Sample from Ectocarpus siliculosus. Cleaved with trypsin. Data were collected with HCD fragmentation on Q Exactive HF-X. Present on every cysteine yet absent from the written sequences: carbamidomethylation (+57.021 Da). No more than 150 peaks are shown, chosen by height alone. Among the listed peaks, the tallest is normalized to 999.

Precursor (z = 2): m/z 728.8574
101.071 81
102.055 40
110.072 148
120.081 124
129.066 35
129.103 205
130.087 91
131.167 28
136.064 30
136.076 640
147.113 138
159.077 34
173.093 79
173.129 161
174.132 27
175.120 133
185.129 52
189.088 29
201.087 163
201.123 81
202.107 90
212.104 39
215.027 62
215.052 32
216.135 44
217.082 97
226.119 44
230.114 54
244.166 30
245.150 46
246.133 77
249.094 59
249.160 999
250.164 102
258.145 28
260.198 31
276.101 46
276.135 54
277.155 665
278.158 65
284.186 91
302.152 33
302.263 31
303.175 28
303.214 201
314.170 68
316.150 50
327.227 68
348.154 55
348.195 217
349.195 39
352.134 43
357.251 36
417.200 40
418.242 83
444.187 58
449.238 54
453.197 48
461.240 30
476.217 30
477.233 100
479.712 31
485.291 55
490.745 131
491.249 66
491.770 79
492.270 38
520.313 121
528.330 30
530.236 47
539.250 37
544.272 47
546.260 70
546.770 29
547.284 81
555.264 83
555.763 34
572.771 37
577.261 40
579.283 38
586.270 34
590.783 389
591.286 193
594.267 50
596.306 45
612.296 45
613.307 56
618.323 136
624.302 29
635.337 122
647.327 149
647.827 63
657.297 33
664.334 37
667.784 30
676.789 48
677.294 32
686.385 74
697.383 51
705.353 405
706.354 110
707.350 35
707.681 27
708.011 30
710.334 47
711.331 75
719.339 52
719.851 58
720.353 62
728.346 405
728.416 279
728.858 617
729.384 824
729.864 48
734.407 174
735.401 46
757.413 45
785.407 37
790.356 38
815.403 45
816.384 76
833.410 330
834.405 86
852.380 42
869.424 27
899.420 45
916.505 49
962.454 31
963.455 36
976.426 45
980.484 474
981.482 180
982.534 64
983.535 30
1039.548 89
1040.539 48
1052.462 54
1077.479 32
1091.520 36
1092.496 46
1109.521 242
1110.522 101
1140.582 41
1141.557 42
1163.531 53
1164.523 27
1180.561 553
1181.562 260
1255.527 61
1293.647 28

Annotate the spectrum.
y1 +K at 147.11 | y2 +R at 303.21 | y3 +D at 418.24 | y4 +E at 547.28 | y5 +A at 618.32 | y6 +S at 705.35 | y7 +Q at 833.41 | y8 +F at 980.48 | y8++ at 490.75 | y9 +E at 1109.52 | y9++ at 555.26 | y10 +A at 1180.56 | y10++ at 590.78 | y11 +L at 1293.65 | y11++ at 647.33 | b2 +YL at 277.16 | b3 +A at 348.20 | b4 +E at 477.23 | b5 +F at 624.30 | y1-H2O at 129.10 | y1-NH3 at 130.09 | y7-H2O at 815.40 | y7-NH3 at 816.38 | y8-NH3 at 963.46 | y9-H2O at 1091.52 | y9-NH3 at 1092.50 | y9-H2O++ at 546.26 | y10-NH3 at 1163.53 | a2 at 249.16 | a4 at 449.24 | a5 at 596.31 | parent-H2O++ at 719.85 | parent-NH3++ at 720.35 | parent++ at 728.86 | internal-SA at 159.08 | internal-AE-CO at 173.09 | internal-LA at 185.13 | internal-AE at 201.09 | internal-FQ at 276.14 | internal-LAE at 314.17 | internal-AEF at 348.15 | internal-LAEF at 461.24 | internal-AEFQ at 476.22 | imm. Q at 101.07 | imm. E at 102.06 | imm. F at 120.08 | imm. Y at 136.08 | a2 isotope at 250.16 | b2 isotope at 278.16 | b3 isotope at 349.20 | y8++ isotope at 491.25 | y9++ isotope at 555.76 | y10++ isotope at 591.29 | y11++ isotope at 647.83 | y6 isotope at 706.35 | y8 isotope at 981.48 | y9 isotope at 1110.52 | y10 isotope at 1181.56

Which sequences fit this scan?
1) YLAEFQSAEDRK, near certain, 99%

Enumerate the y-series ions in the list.
y1, y2, y3, y4, y5, y6, y7, y8, y9, y10 and y11.

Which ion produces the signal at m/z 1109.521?
The ion observed at m/z 1109.521 is y9. It represents the last 9 residues (EFQSAEDRK), charge 1+.

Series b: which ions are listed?
b2, b3, b4 and b5.

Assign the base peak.
The ion observed at m/z 249.160 is a2. It represents the first 2 residues (YL), charge 1+, minus CO.